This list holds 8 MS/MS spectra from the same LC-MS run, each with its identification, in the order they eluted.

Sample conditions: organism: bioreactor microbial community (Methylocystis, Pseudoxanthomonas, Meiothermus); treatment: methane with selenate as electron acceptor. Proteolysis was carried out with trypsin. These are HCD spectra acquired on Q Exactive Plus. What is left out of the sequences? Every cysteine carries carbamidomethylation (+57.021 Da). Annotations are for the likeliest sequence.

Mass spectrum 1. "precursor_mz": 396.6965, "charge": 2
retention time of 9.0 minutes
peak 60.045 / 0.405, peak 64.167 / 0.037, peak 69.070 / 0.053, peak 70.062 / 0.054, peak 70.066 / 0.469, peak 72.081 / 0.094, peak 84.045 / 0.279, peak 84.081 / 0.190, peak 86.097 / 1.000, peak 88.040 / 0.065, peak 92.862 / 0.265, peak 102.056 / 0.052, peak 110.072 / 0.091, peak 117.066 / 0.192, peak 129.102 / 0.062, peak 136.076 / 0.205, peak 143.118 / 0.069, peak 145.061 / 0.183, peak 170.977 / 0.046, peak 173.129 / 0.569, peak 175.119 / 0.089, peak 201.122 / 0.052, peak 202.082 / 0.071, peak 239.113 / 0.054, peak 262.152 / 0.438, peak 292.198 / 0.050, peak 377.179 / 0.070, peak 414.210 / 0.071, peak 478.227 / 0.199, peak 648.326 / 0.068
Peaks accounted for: 175.119 (y1), 262.152 (y2), 377.179 (y3), 478.227 (y4), 648.326 (y6), 145.061 (b2), 202.082 (b3), 60.045 (a1), 117.066 (a2), 86.097 (Imm-L/I), 88.040 (Imm-D)
Assignment: SGGLTDSR
Confidence in the match: near certain, 99%

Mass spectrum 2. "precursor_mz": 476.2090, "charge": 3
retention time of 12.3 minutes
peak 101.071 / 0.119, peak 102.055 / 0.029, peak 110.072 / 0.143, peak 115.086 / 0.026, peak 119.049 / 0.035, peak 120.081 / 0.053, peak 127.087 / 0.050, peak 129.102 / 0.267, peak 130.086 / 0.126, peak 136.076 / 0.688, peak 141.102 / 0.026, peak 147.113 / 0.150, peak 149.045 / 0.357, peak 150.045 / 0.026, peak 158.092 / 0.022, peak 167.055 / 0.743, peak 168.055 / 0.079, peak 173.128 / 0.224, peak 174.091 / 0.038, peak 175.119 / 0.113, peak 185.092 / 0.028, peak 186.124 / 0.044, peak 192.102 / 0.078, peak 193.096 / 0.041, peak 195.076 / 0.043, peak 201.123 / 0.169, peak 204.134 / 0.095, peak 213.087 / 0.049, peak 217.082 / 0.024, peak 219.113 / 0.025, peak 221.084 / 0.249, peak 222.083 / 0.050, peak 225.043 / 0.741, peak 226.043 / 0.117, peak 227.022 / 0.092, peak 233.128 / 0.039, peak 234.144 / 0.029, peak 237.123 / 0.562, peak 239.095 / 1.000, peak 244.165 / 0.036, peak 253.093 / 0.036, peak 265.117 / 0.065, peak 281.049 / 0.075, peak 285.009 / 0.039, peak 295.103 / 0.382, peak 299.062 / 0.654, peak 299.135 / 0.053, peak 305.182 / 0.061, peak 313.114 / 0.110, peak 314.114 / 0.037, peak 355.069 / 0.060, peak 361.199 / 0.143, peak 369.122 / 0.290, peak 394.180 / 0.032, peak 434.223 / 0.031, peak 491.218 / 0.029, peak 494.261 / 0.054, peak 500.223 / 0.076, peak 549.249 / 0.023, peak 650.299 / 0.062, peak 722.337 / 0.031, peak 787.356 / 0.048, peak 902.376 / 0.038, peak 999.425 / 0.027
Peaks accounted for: 147.113 (y1), 204.134 (y2), 305.182 (y3), 434.223 (y4), 549.249 (y5), 650.299 (y6), 787.356 (y7), 394.180 (y7^2), 902.376 (y8), 999.425 (y9), 500.223 (y9^2), 265.117 (b2), 129.102 (y1-18), 130.086 (y1-17), 186.124 (y2-18), 491.218 (y9-18^2), 237.123 (a2), 102.055 (Imm-E), 110.072 (Imm-H), 136.076 (Imm-Y)
Assignment: TYYPDHTDETGK
Confidence in the match: near certain, 99%

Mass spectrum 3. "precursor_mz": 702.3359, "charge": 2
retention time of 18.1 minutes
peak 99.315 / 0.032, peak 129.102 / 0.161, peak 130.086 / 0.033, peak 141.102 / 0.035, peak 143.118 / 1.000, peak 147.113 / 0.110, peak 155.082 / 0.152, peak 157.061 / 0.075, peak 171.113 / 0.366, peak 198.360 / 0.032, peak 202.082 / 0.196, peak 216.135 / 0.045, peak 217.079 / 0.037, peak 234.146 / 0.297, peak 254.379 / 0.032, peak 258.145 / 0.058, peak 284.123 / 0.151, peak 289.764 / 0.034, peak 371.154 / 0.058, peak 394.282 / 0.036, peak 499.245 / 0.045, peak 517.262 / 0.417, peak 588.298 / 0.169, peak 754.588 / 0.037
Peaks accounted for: 147.113 (y1), 234.146 (y2), 517.262 (y5), 588.298 (y6), 171.113 (b2), 258.145 (b3), 129.102 (y1-18), 130.086 (y1-17), 216.135 (y2-18), 143.118 (a2), 155.082 (int. PG), 202.082 (int. SN), 284.123 (int. PGE), 371.154 (int. PGES)
Assignment: GLSNDDTIAPGESK
Confidence in the match: very likely, 90%

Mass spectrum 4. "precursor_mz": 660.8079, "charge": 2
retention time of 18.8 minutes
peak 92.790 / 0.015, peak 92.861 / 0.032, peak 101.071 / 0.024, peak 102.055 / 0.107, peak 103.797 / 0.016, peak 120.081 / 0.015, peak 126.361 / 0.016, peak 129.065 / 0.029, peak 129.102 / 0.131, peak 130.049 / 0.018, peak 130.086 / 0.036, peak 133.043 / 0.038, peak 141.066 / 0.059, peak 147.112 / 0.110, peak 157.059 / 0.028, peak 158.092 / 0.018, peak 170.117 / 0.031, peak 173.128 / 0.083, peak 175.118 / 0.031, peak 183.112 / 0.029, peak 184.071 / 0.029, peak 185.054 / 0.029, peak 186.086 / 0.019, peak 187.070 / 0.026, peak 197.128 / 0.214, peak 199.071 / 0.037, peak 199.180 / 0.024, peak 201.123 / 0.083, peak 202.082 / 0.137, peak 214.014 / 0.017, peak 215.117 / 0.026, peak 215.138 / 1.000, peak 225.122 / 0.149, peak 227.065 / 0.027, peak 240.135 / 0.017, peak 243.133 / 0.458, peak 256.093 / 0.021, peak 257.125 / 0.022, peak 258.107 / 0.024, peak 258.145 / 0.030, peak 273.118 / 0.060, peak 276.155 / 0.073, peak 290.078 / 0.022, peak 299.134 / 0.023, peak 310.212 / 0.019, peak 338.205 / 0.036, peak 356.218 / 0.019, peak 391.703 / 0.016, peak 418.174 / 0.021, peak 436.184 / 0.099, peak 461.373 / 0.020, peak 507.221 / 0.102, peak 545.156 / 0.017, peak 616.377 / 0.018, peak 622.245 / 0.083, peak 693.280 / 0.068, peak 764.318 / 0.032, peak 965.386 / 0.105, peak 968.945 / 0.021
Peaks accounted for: 147.112 (y1), 276.155 (y2), 436.184 (y3), 507.221 (y4), 622.245 (y5), 693.280 (y6), 764.318 (y7), 965.386 (y9), 243.133 (b2), 356.218 (b3), 129.102 (y1-18), 130.086 (y1-17), 258.145 (y2-18), 418.174 (y3-18), 225.122 (b2-18), 338.205 (b3-18), 102.055 (a1), 215.138 (a2), 158.092 (int. NA-28), 173.128 (int. IS-28), 183.112 (int. IS-18), 184.071 (int. SN-18), 186.086 (int. NA), 187.070 (int. AD), 201.123 (int. IS), 202.082 (int. SN), 257.125 (int. NAA), 258.107 (int. AAD), 273.118 (int. SNA), 290.078 (int. CE), 133.043 (Imm-C(cam))
Assignment: ELISNAADACEK
Confidence in the match: near certain, 99%

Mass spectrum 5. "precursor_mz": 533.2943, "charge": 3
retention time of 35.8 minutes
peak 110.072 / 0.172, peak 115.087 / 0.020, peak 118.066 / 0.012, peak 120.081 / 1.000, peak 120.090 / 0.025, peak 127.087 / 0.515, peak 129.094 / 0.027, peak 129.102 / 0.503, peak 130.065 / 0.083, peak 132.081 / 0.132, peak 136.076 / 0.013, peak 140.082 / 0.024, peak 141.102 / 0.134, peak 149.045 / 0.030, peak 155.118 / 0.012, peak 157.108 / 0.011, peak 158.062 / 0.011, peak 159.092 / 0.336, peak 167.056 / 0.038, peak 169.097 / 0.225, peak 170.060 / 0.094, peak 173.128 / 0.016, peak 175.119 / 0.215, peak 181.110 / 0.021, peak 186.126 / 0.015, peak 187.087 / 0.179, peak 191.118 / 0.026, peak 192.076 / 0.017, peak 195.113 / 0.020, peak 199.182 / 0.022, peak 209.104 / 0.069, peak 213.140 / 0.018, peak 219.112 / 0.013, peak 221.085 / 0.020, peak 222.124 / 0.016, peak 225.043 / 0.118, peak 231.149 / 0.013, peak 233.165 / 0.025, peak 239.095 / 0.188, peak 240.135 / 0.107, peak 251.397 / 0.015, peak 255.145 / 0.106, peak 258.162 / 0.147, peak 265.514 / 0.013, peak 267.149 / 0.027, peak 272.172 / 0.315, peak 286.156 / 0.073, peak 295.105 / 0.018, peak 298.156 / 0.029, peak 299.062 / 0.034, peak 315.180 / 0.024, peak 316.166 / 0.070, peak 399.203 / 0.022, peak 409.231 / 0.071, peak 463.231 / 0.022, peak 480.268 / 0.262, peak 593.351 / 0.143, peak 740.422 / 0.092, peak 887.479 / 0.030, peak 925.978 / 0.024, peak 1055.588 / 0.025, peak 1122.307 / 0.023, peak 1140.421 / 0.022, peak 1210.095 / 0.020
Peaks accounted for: 175.119 (y1), 272.172 (y2), 409.231 (y3), 480.268 (y4), 593.351 (y5), 740.422 (y6), 1055.588 (y9), 286.156 (b2), 157.108 (y1-18), 255.145 (y2-17), 258.162 (a2), 141.102 (int. PA-28), 169.097 (int. PA), 181.110 (int. AH-28), 191.118 (int. AF-28), 209.104 (int. AH), 219.112 (int. AF), 315.180 (int. WK), 316.166 (int. PAF), 463.231 (int. PAFF), 110.072 (Imm-H), 120.081 (Imm-F), 159.092 (Imm-W)
Assignment: VWKEPAFFLAHPR
Confidence in the match: near certain, 98%

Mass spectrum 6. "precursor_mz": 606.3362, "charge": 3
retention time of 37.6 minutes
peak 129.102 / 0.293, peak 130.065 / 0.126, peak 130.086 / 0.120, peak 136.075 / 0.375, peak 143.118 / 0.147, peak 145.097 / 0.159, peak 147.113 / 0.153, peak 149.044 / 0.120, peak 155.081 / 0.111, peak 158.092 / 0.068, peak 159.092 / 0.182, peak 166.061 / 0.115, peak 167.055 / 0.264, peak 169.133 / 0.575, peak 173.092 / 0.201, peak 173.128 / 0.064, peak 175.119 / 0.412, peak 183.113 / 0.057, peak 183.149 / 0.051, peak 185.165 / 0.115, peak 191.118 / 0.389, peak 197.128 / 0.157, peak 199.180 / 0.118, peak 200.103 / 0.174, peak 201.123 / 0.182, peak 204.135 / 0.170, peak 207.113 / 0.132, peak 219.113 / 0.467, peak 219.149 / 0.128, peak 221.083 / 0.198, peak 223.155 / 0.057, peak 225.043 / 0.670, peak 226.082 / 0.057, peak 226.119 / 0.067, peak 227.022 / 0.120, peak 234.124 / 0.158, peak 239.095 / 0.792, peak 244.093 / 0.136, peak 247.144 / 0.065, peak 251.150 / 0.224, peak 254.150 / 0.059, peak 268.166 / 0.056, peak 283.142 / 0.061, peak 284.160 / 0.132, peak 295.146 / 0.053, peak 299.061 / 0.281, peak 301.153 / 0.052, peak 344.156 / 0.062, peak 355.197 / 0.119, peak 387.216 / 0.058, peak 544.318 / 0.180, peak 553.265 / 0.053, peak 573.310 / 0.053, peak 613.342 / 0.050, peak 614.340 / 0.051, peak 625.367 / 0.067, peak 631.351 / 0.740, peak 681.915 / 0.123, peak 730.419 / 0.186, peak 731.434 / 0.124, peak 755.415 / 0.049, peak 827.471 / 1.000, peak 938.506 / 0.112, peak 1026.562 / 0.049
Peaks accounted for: 175.119 (y1), 544.318 (y5), 631.351 (y6), 730.419 (y7), 827.471 (y8), 1026.562 (y10), 219.113 (b2), 158.092 (y1-17), 613.342 (y6-18), 938.506 (y9-17), 191.118 (a2), 284.160 (int. PVS), 301.153 (int. TAQ), 344.156 (int. SGAQ)
Assignment: FAVTSLATAQPVSGAQIR
Confidence in the match: very likely, 90%

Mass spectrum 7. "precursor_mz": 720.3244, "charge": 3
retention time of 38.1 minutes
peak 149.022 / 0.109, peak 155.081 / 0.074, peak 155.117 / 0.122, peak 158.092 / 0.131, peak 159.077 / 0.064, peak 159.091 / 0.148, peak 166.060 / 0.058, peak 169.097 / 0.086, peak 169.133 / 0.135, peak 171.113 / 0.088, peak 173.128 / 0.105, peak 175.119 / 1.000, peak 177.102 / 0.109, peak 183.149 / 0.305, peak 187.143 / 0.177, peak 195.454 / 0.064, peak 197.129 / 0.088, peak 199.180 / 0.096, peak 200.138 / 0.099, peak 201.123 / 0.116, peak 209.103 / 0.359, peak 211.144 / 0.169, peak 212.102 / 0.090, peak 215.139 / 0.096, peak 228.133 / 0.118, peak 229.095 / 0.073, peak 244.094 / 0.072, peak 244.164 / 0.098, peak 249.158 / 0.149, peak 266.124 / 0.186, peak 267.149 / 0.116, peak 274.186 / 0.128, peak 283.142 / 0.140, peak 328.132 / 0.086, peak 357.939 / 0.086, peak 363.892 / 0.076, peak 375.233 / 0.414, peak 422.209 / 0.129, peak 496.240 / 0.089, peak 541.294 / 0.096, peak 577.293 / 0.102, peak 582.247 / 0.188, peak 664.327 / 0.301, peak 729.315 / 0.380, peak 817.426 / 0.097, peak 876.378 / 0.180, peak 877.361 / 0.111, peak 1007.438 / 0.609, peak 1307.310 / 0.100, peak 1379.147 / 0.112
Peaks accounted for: 175.119 (y1), 274.186 (y2), 375.233 (y3), 577.293 (y5), 664.327 (y6), 1007.438 (y10), 209.103 (b2), 266.124 (b3), 422.209 (b5), 582.247 (b6), 729.315 (b7), 876.378 (b8), 158.092 (y1-17), 171.113 (int. IG), 173.128 (int. TV-28), 201.123 (int. TV), 228.133 (int. IGG)
Assignment: AHGVGCFFYIGGNDSSDTVR
Confidence in the match: near certain, 99%

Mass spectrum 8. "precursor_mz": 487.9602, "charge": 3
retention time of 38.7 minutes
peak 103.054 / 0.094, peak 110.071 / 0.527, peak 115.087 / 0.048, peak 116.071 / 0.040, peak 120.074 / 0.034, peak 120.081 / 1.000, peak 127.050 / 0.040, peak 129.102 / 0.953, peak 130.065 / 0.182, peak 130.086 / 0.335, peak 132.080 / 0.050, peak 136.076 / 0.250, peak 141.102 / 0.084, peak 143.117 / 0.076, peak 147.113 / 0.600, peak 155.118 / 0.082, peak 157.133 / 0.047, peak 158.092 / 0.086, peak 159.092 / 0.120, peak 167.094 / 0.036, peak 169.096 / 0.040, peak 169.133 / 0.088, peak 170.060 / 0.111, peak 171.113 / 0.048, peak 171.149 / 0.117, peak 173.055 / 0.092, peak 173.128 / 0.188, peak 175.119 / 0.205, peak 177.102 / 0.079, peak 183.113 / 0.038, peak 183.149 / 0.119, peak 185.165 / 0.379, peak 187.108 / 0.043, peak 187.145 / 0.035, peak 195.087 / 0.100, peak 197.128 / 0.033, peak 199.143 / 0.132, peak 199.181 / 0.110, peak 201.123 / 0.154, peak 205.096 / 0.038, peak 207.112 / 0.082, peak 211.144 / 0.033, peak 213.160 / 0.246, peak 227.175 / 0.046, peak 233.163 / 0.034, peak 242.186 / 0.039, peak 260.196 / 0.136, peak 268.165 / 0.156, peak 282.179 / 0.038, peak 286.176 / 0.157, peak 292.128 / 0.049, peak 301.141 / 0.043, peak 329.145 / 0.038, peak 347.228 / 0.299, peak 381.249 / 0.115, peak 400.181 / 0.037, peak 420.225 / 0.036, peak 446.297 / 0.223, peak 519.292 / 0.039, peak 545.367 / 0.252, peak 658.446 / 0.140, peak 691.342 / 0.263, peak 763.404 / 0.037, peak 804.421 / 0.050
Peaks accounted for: 147.113 (y1), 260.196 (y2), 347.228 (y3), 446.297 (y4), 545.367 (y5), 658.446 (y6), 420.225 (b4), 519.292 (b5), 691.342 (b7), 804.421 (b8), 129.102 (y1-18), 130.086 (y1-17), 242.186 (y2-18), 268.165 (int. VVS-18), 286.176 (int. VVS), 292.128 (int. YAG), 329.145 (int. GVGD), 136.076 (Imm-Y)
Assignment: KYAGVGDIIVVSIK
Confidence in the match: near certain, 99%